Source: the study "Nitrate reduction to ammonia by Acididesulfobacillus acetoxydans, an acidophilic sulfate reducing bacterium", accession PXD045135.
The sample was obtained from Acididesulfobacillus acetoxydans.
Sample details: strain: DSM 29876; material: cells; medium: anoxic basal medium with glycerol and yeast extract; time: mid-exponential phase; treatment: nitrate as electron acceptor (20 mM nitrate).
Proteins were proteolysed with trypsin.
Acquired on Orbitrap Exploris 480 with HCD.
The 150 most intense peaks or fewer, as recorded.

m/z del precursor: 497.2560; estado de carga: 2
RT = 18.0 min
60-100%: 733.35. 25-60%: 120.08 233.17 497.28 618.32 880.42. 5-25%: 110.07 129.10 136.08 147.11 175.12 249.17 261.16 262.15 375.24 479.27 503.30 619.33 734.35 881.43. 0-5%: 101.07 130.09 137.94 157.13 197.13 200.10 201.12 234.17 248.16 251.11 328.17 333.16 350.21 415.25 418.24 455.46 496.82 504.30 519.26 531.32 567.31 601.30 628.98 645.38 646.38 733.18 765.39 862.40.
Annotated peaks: 101.07 -> Imm-Q | 120.08 -> Imm-F | 175.12 -> y1+ | 201.12 -> internal IS | 233.17 -> a2+ | 234.17 -> a2+ M+1 | 261.16 -> b2+ | 262.15 -> y2+ | 375.24 -> y3+ | 503.30 -> y4+ | 504.30 -> y4+ M+1 | 601.30 -> y5-NH3+ | 618.32 -> y5+ | 619.33 -> y5+ M+1 | 733.35 -> y6+ | 734.35 -> y6+ M+1 | 862.40 -> y7-H2O+ | 880.42 -> y7+ | 881.43 -> y7+ M+1
Best match: LFDDQISR (99%)
PTMs: none
Molecular formula: C43H68N12O15
Monoisotopic mass: 992.4927 Da
Bonds covered: 7 of 7
Source protein: DUF4391 domain-containing protein (DEACI_1509, A0A8S0XB74)
Location: 32-39